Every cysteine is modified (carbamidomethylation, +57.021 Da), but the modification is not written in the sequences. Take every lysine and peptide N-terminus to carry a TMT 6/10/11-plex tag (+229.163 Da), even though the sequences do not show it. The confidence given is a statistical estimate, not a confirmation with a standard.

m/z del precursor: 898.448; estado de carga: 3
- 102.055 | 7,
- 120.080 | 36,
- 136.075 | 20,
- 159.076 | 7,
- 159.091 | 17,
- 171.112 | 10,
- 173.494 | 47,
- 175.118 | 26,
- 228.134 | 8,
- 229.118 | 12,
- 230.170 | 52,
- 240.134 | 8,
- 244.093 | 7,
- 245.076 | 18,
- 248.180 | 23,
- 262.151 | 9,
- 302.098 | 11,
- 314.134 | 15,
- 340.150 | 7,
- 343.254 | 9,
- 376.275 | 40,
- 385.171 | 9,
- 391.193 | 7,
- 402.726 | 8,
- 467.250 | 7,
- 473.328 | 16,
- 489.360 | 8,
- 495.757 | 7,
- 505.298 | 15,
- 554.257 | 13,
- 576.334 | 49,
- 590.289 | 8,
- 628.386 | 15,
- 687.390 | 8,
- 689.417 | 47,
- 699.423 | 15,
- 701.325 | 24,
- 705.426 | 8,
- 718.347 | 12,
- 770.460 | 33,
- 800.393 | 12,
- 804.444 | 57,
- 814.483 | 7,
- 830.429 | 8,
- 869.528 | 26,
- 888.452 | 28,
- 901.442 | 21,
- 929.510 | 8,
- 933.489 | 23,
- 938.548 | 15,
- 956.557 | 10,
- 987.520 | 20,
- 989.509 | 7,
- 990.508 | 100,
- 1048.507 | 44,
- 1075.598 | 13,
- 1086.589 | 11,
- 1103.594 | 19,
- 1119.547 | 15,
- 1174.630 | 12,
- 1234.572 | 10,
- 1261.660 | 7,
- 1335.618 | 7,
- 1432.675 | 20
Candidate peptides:
1. AGFALDEGLASPTDAFTVFYSER - 99%
Formula: C120[13C]4H182N27[15N]O39; Calculated monoisotopic mass: 2692.3224 Da; Share of listed intensity explained: 61%; Cleavages seen: 19 of 22; Measured neutral mass: 2692.322 Da; Stretches of unproven order: A1-F3, S21-E22
Fragment matches: 102.055 (E immonium), 120.080 (F immonium), 136.075 (Y immonium), 159.076 (AS internal), 171.112 (GL internal), 175.118 (y1), 229.118 (LD internal), 230.170 (intact tag), 245.076 (DE internal), 302.098 (DEG internal), 314.134 (PTD internal), 385.171 (PTDA internal), 391.193 (y3), 505.298 (b3), 554.257 (y4), 576.334 (b4), 689.417 (b5), 701.325 (y5), 800.393 (y6), 804.444 (b6), 901.442 (y7), 933.489 (b7), 990.508 (b8), 1048.507 (y8), 1075.598 (a9), 1103.594 (b9), 1119.547 (y9), 1174.630 (b10), 1234.572 (y10), 1261.660 (b11), 1335.618 (y11), 1432.675 (y12)
Probable second peptide in the scan: LLGDAAVSFTENCVVGIQANTER (3+), giving 590.289 (y5), 628.386 (b4), 699.423 (b5), 718.347 (y6), 770.460 (b6), 869.528 (b7), 888.452 (y8), 956.557 (b8), 987.520 (y9), 1086.589 (y10)

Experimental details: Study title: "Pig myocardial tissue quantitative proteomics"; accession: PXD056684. The analysed material came from Sus scrofa domesticus. Experimental condition: strain: Large White; material: myocardial tissue. Digest: trypsin. Note that the data were acquired on Orbitrap Fusion with HCD fragmentation.